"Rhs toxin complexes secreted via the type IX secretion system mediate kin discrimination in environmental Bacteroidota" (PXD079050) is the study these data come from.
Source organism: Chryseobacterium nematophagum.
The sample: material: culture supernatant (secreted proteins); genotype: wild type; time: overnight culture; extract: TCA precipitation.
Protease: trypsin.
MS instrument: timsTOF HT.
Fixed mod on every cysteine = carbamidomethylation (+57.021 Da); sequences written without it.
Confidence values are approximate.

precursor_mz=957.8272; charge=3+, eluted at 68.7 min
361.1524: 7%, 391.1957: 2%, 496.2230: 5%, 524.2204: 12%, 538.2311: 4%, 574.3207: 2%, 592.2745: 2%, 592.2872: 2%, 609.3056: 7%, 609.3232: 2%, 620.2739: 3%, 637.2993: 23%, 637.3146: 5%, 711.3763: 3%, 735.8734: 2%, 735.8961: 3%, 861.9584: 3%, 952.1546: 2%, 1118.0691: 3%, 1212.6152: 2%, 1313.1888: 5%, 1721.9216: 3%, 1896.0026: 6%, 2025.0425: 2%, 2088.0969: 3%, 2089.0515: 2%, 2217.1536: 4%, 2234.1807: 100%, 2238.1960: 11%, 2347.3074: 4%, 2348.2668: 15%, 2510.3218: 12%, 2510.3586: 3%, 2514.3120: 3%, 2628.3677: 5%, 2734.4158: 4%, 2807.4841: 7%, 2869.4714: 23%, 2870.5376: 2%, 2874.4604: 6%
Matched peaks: 574.3207 y5, 711.3763 y6 +H, 1896.0026 y17, 2025.0425 y18 +E, 2348.2668 y21 +IPI, 1313.1888 y23++ +NY, 361.1524 b3 +M(ox)VN, 524.2204 b4 +Y, 637.2993 b5 +I, 2217.1536 y20-H2O, 620.2739 b5-NH3, 496.2230 a4, 609.3056 a5, 952.1546 parent-NH3+++, 391.1957 int NYI
Call: M(ox)VNYIPIEGMVSQ(deam)NVLNKIHNIQ(deam)AK 0.20; alternatively M(ox)VNYIPIEGMVSQ(deam)NVLNKIHN(deam)IQAK 0.15; alternatively M(ox)VNYIPIEGMVSQN(deam)VLNKIHNIQ(deam)AK 0.15; alternatively M(ox)VNYIPIEGMVSQNVLN(deam)KIHNIQ(deam)AK 0.15
The peaks do not settle the modification site.